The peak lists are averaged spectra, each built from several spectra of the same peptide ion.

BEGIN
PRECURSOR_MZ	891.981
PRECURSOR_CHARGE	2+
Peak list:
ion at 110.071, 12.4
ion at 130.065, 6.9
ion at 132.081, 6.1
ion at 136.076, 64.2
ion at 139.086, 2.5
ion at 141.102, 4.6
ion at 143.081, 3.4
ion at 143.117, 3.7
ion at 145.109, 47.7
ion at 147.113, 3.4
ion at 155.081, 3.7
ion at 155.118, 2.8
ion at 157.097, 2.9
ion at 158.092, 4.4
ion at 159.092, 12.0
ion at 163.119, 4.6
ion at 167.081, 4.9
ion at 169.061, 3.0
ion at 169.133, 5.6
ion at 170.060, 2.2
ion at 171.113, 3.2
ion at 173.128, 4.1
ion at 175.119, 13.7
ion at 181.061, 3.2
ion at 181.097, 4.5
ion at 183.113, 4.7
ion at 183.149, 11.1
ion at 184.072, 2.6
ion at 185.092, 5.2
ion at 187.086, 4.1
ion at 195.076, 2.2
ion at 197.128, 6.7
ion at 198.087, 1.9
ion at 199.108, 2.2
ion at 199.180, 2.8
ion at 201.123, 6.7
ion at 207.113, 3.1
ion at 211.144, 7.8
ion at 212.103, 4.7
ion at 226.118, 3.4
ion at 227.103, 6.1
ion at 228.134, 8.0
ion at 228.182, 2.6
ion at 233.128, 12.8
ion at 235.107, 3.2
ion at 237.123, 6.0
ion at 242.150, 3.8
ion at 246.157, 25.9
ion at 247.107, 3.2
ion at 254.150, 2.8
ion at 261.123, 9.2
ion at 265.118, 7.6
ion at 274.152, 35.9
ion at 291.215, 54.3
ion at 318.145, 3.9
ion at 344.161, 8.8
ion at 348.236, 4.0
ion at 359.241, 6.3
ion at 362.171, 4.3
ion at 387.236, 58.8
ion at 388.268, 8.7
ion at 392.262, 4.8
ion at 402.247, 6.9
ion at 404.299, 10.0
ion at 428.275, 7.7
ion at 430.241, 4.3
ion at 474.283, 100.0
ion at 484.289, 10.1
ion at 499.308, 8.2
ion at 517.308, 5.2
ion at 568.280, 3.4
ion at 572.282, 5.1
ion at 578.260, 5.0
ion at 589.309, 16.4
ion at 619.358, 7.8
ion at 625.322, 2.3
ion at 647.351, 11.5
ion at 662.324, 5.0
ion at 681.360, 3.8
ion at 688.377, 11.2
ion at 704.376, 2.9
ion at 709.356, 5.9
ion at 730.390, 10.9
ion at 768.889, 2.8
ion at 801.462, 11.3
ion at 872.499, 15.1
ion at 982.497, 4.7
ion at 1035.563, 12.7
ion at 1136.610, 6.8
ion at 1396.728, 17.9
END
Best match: (+144.10)-ELPYTYALVDWIR
ID confidence: 99%
Modifications: an iTRAQ 4-plex tag on the N-terminus; Formula: C83[13C]3H127N18[15N]O22; Monoisotopic mass: 1781.9474 Da; Intensity explained: 66%; Cleavages seen: 11 of 12; Order not shown by the fragments: W11-I12
Peak annotations: 175.119 -> y_1; 474.283 -> y_3; 589.309 -> y_4; 688.377 -> y_5; 801.462 -> y_6; 872.499 -> y_7; 1035.563 -> y_8; 1136.610 -> y_9; 1396.728 -> y_11; 274.152 -> b_1; 387.236 -> b_2; 484.289 -> b_3; 647.351 -> b_4; 982.497 -> b_7; 158.092 -> y_1-NH3; 572.282 -> y_4-NH3; 730.390 -> b_5-H2O; 246.157 -> a_1; 359.241 -> a_2; 619.358 -> a_4; 183.149 -> LP-CO internal; 207.113 -> YA-CO internal; 211.144 -> LP internal; 233.128 -> PY-CO internal; 235.107 -> YA internal; 237.123 -> YT-CO internal; 247.107 -> YT-H2O internal; 261.123 -> PY internal; 265.118 -> YT internal; 344.161 -> PYT-H2O internal; 362.171 -> PYT internal; 709.356 -> PYTYAL internal; 136.076 -> imm Y; 159.092 -> imm W; 145.109 -> intact tag

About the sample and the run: The sample analysed here came from Plasmodium falciparum. Peptide fragmentation: HCD.